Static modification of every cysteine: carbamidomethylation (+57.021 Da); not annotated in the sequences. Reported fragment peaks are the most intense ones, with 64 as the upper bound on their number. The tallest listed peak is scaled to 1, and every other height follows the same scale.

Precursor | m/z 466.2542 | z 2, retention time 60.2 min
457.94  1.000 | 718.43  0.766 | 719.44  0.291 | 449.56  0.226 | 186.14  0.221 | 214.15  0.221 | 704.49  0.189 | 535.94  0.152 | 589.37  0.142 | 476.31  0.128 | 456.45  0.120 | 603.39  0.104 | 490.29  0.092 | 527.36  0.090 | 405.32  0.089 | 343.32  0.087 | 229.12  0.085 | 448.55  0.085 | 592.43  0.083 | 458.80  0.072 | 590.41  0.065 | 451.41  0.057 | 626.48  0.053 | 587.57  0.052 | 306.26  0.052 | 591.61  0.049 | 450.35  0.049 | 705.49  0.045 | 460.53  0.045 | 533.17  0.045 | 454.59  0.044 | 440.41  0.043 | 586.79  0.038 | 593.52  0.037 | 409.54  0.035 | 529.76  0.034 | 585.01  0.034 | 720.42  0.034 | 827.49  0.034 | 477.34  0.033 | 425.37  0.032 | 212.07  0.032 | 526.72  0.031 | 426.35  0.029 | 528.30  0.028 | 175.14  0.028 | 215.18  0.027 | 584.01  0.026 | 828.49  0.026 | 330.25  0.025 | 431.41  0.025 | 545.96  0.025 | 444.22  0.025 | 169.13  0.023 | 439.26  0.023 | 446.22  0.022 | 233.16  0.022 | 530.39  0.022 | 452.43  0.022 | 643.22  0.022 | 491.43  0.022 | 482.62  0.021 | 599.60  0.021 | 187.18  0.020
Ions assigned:
y6 718.43
y6 iso1 719.44
a2 186.14
b2 214.15
y5 589.37
y4 476.31
b4 456.45
b5 527.36
y3 405.32
b3 343.32
y5 iso1 590.41
b6 626.48
y2 306.26
y4 iso1 477.34
b5 iso1 528.30
y1 175.14
b4-NH3 439.26
Candidate sequences:
1) NVELAVMR, probability 99%
Formula: C39H70N12O12S | Mass error: -2.0 ppm | Bond coverage: 6 of 7 | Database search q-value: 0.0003 | Neutral mass: 930.494 Da | Order taken from the database: N1-V2

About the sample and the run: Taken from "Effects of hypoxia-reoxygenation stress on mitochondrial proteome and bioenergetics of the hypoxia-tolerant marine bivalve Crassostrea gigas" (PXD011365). The origin of the sample is Magallana gigas. Conditions of this sample: material: gill mitochondria; extract: phosphoprotein-enriched mitochondrial proteins. The proteins had been digested by trypsin. How were the ions fragmented? By CID. Fragments were measured at unit resolution, so match them within 0.5 m/z.